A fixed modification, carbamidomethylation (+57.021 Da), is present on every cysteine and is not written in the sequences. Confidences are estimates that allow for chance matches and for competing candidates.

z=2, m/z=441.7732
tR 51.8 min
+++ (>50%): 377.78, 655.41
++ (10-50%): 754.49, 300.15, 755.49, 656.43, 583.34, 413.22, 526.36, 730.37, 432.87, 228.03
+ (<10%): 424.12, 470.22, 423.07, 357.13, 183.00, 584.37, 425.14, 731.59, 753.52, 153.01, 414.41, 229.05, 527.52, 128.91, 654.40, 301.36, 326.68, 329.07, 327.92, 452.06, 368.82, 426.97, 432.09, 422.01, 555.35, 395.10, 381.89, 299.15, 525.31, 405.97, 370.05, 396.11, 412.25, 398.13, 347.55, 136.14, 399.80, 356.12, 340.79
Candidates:
1) GAVEIIFK(+6.02) (confident, 99%)
PTMs: a heavy SILAC label on K8; Mass error: +0.1 ppm; Bond coverage: 6 of 7; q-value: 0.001; Taxon: Homo sapiens; Order not fixed by the main ion series: G1-A2
Fragment ions:
  153.01 y1
  300.15 y2
  413.22 y3
  526.36 y4
  655.41 y5
  754.49 y6
  377.78 y6++
  128.91 b2
  228.03 b3
  357.13 b4
  470.22 b5
  583.34 b6
  730.37 b7
  432.87 precursor-H2O++
  414.41 y3 13C
  527.52 y4 13C
  584.37 b6 13C
  656.43 y5 13C
  755.49 y6 13C

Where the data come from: Sample: Homo sapiens. Recorded for this sample: strain: SiHa; material: cell lysate streptavidin pull-down eluate; time: 24 h after transfection; extract: streptavidin affinity purification; silac mix: SBP-IFITM1 pull-down vs SBP-empty vector pull-down. Enzyme: trypsin. Acquisition details: instrument LTQ Orbitrap Elite, fragmentation CID. Fragment tolerance: 0.5 m/z.